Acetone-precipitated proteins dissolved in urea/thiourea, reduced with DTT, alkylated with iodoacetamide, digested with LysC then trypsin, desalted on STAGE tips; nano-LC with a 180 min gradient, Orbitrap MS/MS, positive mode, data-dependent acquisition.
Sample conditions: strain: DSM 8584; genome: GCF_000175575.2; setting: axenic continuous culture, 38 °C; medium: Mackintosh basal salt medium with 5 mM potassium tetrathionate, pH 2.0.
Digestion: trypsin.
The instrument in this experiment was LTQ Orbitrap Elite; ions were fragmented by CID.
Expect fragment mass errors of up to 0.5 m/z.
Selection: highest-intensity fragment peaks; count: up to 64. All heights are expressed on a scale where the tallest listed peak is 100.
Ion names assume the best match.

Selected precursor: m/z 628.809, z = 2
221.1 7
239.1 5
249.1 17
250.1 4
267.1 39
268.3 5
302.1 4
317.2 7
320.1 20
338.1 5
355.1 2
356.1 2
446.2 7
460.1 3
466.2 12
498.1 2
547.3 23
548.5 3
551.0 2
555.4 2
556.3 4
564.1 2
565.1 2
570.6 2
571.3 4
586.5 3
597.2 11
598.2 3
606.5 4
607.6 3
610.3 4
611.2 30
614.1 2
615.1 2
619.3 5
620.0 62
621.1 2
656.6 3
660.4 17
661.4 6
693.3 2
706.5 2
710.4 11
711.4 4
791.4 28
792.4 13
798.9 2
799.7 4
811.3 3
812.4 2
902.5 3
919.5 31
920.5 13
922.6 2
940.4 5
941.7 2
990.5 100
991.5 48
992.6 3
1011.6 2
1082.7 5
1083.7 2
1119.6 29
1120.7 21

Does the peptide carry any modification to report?
No, nothing to report.

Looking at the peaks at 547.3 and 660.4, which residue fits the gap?
Difference 113.1, in line with leucine or isoleucine (L/I) (residue mass 113.1).

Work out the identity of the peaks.
- y3 +AAR, 317.2
- y4 +E, 446.2
- y5 +T, 547.3
- y6 +L, 660.4
- y7 +M, 791.4
- y8 +Q, 919.5
- y9 +A, 990.5
- y10 +E, 1119.6
- b2 +HE, 267.1
- b3 +A, 338.1
- b4 +Q, 466.2
- b5 +M, 597.2
- b6 +L, 710.4
- b7 +T, 811.3
- b8 +E, 940.4
- y8-NH3, 902.5
- b2-H2O, 249.1
- b3-H2O, 320.1
- b6-NH3, 693.3
- a2, 239.1
- prec-H2O 2+, 620.0
- y5 isotope, 548.5
- b5 isotope, 598.2
- y6 isotope, 661.4
- b6 isotope, 711.4
- y7 isotope, 792.4
- y8 isotope, 920.5
- y9 isotope, 991.5
- y10 isotope, 1120.7

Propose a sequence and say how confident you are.
* HEAQMLTEAAR (0.99)

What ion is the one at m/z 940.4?
That peak, m/z 940.4, is b8: the first 8 residues (HEAQMLTE), charge 1+.